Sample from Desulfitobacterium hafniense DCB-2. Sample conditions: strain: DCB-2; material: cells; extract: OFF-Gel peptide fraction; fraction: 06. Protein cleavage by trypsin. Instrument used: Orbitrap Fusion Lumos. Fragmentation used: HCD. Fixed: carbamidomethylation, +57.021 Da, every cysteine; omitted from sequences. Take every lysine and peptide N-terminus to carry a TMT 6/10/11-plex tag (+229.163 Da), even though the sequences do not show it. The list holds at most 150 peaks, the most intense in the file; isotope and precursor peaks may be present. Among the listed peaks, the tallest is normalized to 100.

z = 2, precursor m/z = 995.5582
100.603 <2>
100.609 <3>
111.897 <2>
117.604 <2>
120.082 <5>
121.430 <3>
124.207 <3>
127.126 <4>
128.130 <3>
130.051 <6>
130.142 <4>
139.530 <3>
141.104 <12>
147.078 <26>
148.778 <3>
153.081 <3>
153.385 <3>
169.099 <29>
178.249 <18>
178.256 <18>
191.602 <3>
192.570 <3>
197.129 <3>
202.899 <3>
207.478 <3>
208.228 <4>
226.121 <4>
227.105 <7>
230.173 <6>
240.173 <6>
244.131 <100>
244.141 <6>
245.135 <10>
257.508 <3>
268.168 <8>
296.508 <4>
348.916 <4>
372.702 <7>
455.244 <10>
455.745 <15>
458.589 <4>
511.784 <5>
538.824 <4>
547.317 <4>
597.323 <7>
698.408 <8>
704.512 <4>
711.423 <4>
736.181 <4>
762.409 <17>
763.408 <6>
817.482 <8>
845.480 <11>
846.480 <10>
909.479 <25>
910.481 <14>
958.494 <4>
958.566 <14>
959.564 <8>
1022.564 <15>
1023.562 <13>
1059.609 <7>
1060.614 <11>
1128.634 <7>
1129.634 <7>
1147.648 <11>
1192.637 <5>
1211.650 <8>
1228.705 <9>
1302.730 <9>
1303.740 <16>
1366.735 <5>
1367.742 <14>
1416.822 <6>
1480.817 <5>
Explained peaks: 147.08 is y1; 244.13 is y2; 1228.71 is y12; 547.32 is b3; 762.41 is b5; 909.48 is b6; 1022.56 is b7; 1366.74 is b11; 226.12 is y2-H2O; 227.11 is y2-NH3; 698.41 is b5-CH4SO; 845.48 is b6-CH4SO; 958.57 is b7-CH4SO; 1059.61 is b8-CH4SO; 1192.64 is b9-H2O; 1302.73 is b11-CH4SO; 268.17 is int. GLP; 120.08 is imm. F; 230.17 is cleaved tag; 127.13 is reporter ion; 128.13 is reporter ion; 130.14 is reporter ion; 245.14 is y2 iso1; 763.41 is b5 iso1; 846.48 is b6-CH4SO iso1; 910.48 is b6 iso1; 959.56 is b7-CH4SO iso1; 1023.56 is b7 iso1
Candidates: {"LGM[Oxidation]TNFLTSVGLPAVPQ": 0.90}
Mods: oxidation on M3
Chemical formula: C87[13C]4H149N20[15N]O26S
Bonds covered: 7 of 16
From protein: Sulfite reductase, dissimilatory-type alpha subunit (Dhaf_0252, B8G0Q1)
Location: 361-377
Organism: Desulfitobacterium hafniense
Peptide ends: one end was not made by the enzyme
Order taken from the database: L1-M3, T4-N5, T8-G11, L12-V15